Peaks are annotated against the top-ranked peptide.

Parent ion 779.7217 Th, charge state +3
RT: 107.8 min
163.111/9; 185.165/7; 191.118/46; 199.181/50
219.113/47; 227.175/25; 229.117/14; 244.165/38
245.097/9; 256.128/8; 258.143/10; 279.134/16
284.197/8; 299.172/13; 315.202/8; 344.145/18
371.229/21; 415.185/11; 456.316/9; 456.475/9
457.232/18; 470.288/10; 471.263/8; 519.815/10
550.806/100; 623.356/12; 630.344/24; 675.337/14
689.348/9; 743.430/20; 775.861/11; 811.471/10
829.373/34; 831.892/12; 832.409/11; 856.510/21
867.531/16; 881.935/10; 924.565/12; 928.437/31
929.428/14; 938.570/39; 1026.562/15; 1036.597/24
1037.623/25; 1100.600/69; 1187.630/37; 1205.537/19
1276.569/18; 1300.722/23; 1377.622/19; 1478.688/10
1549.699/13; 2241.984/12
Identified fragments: y7 = 829.373, y7++ = 415.185, y8 = 928.437, y10 = 1205.537, y11 = 1276.569, y12 = 1377.622, y13 = 1478.688, y14 = 1549.699, y15++ = 831.892, b2 = 219.113, b6 = 675.337, a2 = 191.118, int VIA = 284.197, int DEV = 344.145
Best hit: AFIDEVIATTANYVSDEDHVK - 0.90
Modifications: none; Calculated monoisotopic mass: 2336.1172 Da; Error: +11.1 ppm; Intensity explained: 27%; Source protein: E3 ubiquitin-protein ligase HUL5 (HUL5, P53119); Location: 273-293; Residues whose order the peaks leave open: A1-F2, I3-V6, N12-Y13, S15-K21

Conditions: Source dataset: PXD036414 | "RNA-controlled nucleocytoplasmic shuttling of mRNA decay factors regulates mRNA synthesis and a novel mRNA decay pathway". The sample was obtained from Saccharomyces cerevisiae. Sample conditions: treatment: anti-FLAG pull-down (bait Xrn1-FLAG); extract: SDS-PAGE in-gel tryptic digest. Cleaved with trypsin. Instrument used: Q Exactive. Fragmentation used: HCD.